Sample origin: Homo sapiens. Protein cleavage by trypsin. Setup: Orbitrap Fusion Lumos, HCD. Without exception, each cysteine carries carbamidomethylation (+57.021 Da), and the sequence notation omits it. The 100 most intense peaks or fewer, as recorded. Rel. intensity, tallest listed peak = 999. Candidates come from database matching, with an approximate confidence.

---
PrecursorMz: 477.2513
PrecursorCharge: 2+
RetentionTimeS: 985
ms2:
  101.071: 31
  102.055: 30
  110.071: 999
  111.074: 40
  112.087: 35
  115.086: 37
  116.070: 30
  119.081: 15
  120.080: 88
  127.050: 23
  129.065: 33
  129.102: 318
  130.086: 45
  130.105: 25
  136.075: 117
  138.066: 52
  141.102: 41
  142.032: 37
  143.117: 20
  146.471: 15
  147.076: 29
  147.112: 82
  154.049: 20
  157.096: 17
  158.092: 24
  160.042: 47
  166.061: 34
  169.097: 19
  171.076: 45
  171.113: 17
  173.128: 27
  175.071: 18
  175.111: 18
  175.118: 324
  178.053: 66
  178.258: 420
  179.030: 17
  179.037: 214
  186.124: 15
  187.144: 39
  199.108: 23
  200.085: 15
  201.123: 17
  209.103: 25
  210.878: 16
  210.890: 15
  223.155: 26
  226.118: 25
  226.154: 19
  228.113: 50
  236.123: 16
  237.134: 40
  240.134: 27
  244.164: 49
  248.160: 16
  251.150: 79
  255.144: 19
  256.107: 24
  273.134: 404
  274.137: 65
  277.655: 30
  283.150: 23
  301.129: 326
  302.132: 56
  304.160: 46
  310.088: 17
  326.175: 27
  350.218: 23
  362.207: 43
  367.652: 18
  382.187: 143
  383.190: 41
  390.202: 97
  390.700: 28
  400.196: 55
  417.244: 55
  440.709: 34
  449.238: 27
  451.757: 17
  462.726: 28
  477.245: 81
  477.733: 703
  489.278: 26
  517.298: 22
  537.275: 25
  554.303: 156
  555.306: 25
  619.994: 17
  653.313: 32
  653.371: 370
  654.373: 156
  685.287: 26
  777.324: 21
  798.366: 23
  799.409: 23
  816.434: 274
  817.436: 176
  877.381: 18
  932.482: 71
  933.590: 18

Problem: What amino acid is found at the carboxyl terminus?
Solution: R = arginine.

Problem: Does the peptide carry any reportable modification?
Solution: Nope.

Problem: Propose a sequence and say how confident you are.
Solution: HYVHLER
Confidence: confident

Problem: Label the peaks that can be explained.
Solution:
175.12  y1
304.16  y2
417.24  y3
554.30  y4
277.66  y4²⁺
653.37  y5
816.43  y6
301.13  b2
400.20  b3
158.09  y1-NH3
537.28  y4-NH3
799.41  y6-NH3
382.19  b3-H2O
273.13  a2
223.16  internal HL-CO
237.13  internal VH
251.15  internal HL
350.22  internal VHL
102.06  immonium E
110.07  immonium H
112.09  immonium R-NH3
136.08  immonium Y
111.07  immonium H M+1
274.14  a2 M+1
302.13  b2 M+1
383.19  b3-H2O M+1
555.31  y4 M+1
654.37  y5 M+1
817.44  y6 M+1

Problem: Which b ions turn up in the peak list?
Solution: b2 and b3.

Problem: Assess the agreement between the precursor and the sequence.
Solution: Referenced to the computed m/z of 477.2512, the error is +0.2 ppm.